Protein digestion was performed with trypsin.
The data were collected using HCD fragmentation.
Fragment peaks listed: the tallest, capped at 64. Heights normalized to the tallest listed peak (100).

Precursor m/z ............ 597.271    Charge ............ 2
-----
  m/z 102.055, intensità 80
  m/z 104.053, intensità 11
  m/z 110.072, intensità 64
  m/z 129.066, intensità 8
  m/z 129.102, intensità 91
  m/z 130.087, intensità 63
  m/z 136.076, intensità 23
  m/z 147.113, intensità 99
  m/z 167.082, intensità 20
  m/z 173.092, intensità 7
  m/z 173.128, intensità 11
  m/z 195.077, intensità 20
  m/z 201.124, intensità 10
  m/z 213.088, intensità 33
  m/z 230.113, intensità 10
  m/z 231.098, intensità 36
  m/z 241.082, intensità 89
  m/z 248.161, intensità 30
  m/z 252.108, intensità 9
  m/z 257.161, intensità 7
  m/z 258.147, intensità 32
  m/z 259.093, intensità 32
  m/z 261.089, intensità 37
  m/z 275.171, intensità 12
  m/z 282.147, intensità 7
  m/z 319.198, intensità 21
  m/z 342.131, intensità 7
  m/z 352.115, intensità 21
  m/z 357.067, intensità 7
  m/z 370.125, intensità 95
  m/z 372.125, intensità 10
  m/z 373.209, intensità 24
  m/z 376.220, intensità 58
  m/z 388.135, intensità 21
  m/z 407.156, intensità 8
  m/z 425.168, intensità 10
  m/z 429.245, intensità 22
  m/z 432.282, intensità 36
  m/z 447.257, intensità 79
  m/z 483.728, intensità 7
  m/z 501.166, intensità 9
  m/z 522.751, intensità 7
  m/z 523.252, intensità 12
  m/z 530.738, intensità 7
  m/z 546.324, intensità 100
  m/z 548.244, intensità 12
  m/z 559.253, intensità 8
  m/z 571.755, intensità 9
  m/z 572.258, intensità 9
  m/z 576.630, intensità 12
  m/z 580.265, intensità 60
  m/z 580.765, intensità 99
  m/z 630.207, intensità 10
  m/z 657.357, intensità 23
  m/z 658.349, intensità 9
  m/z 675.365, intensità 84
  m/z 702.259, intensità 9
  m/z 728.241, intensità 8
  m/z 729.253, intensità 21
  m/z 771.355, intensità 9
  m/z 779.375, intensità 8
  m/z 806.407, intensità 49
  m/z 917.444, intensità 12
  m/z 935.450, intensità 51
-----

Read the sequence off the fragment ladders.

The precursor's neutral mass is 1192.527 Da, given m/z 597.271 and charge 2+.

y series read C-terminus first; origin at water plus a proton (19.018):
y1 147.113: +128.095 = K
y2 275.171: +128.058 = Q
y3 376.220: +101.049 = T
y4 447.257: +71.037 = A
y5 546.324: +99.067 = V
y6 675.365: +129.041 = E
y7 806.407: +131.042 = M
y8 935.450: +129.043 = E
Step from the last y ion to MH+: 258.08 = perhaps E + E

b ladder, starting at 1.007 for a proton, read from the N-terminus:
b2 259.093: +258.086 = perhaps E + E
b3 388.135: +129.042 = E

Putting the steps together: [258.086]EMEVATQK. This is not a full sequence.

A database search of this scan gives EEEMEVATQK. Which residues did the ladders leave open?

258.086 Da is EE, whose residues add up to 258.085.
Calculated mass 1192.528 Da; observed 1192.527 Da.

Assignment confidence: 99%
Ion assignments:
| m/z | ion |
|---|---|
| 546.32 | y5 |
| 147.11 | y1 |
| 370.13 | b3-H2O |
| 129.10 | y1-H2O |
| 241.08 | b2-H2O |
| 675.37 | y6 |
| 102.06 | a1 |
| 447.26 | y4 |
| 130.09 | y1-NH3 |
| 376.22 | y3 |
| 935.45 | y8 |
| 806.41 | y7 |
| 261.09 | int EM |
| 231.10 | a2 |
| 259.09 | b2 |
| 258.15 | y2-NH3 |
| 657.36 | y6-H2O |
| 429.25 | y4-H2O |
| 388.14 | b3 |
| 275.17 | y2 |
| 917.44 | y8-H2O |
| 104.05 | immonium M |
| 230.11 | int TQ |
| 630.21 | b5-H2O |
| 501.17 | b4-H2O |
| 173.09 | int AT |
| 257.16 | y2-H2O |